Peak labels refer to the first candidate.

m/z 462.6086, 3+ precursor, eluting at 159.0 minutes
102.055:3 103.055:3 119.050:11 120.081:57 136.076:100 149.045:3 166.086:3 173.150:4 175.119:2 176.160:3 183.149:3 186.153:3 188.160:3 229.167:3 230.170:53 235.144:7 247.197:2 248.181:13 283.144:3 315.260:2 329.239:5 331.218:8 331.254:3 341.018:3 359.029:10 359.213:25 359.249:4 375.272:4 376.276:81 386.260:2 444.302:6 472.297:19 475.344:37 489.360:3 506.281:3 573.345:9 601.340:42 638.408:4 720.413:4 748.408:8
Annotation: 376.276 = y1 | 475.344 = y2 | 638.408 = y3 | 359.213 = b1 | 472.297 = b2 | 601.340 = b3 | 748.408 = b4 | 359.249 = y1-17 | 331.218 = a1 | 444.302 = a2 | 573.345 = a3 | 720.413 = a4 | 102.055 = imm E | 120.081 = imm F | 136.076 = imm Y | 230.170 = cleaved tag
ID: (+229.16)-ELEFYVK(+229.16)
Match confidence: confident
Modifications: a TMT 6/10/11-plex tag on the N-terminus and a TMT 6/10/11-plex tag on K7
Theoretical neutral mass: 1384.8008 Da
Error: +2.3 ppm
Matched intensity: 82%
Bonds covered: 6 of 6
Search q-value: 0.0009
Observed mass: 1384.804 Da
Order not fixed by the main ion series: none

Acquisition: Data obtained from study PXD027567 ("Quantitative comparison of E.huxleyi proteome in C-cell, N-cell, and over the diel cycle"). Biological source: Emiliania huxleyi. The protease here was trypsin. Note that the data were acquired on Q Exactive HF with HCD fragmentation.